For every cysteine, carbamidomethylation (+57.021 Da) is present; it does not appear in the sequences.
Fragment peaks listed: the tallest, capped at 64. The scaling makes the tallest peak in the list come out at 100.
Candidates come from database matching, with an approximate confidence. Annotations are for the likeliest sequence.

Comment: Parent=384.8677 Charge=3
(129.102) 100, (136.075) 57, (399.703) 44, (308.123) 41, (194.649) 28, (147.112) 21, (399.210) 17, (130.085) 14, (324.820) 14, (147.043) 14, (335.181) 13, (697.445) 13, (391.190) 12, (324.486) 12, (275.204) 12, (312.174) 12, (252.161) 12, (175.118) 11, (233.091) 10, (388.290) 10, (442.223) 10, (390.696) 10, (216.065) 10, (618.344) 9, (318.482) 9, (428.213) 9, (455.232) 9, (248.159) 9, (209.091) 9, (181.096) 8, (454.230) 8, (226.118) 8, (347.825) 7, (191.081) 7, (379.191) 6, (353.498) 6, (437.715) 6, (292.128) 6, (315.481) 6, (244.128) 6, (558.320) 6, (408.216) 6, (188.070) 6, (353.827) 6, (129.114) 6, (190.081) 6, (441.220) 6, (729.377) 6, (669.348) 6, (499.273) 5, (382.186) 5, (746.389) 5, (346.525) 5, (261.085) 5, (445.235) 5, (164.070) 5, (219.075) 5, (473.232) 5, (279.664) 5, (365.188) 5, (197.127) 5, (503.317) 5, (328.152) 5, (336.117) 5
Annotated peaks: 147.11 = y1 +K; 275.20 = y2 +K; 388.29 = y3 +L; 194.65 = y3(2+); 503.32 = y4 +D; 252.16 = y4(2+); 618.34 = y5 +D; 455.23 = y7(2+) +YQ; 346.53 = y8(3+) +K; 244.13 = b2 +DK; 129.10 = y1-H2O; 130.09 = y1-NH3; 729.38 = y6-NH3; 365.19 = y6-NH3(2+); 226.12 = b2-H2O; 379.19 = p-NH3(3+); 136.08 = imm. Y
Peptide candidates:
  DKYQDDLKK, secure
Calculated mass: 1151.5823 Da
Error: -0.9 ppm
Share of listed intensity explained: 42%
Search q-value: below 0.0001
Protein match: Not3 domain-containing protein (ntl-3, G5EFX8)
Protein positions: 42-50
Order not fixed by the main ion series: Y3-Q4

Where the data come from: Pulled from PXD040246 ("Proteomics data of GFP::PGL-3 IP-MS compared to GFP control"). Source species: Caenorhabditis elegans. Recorded for this sample: material: embryos; treatment: heat stress (26 °C); extract: GFP-Trap immunoprecipitation. The proteins were cleaved with trypsin. Instrument: Orbitrap Exploris 480, HCD.